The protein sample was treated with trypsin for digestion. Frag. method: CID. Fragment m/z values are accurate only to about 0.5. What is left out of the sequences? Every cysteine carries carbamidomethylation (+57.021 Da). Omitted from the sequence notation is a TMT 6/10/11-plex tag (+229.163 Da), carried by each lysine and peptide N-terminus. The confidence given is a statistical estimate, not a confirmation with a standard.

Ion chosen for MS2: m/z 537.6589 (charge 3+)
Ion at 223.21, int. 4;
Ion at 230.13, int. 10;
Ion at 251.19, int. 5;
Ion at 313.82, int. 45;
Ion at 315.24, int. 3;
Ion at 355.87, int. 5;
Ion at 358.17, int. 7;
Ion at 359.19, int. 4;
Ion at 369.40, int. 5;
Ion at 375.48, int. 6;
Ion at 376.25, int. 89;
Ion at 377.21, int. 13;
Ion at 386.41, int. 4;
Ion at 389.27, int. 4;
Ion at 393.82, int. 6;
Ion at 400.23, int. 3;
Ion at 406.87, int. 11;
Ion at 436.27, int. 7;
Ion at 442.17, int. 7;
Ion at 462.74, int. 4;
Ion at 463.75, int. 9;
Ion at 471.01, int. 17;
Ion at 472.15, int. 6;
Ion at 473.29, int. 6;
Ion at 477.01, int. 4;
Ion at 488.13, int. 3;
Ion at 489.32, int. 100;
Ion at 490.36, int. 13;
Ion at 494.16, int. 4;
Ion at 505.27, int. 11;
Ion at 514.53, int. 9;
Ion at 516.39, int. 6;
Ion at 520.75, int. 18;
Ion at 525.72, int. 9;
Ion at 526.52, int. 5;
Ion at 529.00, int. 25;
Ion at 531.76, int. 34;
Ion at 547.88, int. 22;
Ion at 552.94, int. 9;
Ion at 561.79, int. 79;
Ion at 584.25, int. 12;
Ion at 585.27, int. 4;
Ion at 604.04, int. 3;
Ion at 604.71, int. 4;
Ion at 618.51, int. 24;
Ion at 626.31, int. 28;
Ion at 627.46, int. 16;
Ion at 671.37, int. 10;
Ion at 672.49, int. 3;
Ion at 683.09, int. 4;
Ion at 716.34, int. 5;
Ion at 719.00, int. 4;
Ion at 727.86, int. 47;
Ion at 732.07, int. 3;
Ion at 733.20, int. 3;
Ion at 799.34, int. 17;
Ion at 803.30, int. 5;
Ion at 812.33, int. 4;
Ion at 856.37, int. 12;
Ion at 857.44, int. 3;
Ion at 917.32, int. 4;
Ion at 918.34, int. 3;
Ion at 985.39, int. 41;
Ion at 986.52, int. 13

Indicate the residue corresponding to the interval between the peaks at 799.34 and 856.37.
The spacing of 57.03 matches glycine (G), whose residue mass is 57.02.

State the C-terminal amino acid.
Lysine (K).

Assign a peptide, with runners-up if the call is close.
* QLLSGAGEHLK (prob. 0.99)

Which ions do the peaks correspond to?
489.32 is y2; 376.25 is y1; 561.79 is b9++; 313.82 is y3++; 985.39 is b8; 531.76 is precursor-H2O+++; 626.31 is y3; 618.51 is b10++ or y10-H2O++; 471.01 is y7++ or b2; 799.34 is b6; 490.36 is y2 13C; 986.52 is b8 13C; 377.21 is y1 13C; 856.37 is b7; 584.25 is b3; 505.27 is y8-H2O++; 406.87 is y5++; 671.37 is b4; 514.53 is y8++; 442.17 is y6++; 812.33 is y5; 585.27 is b3 13C; 672.49 is b4 13C; 857.44 is b7 13C; 400.23 is b6++

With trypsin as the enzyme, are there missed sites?
No missed sites.

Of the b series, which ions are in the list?
b3, b4, b6, b7, b8 and b9.

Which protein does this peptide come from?
Myosin-10 (MYH10, P35580), residues 286 to 296.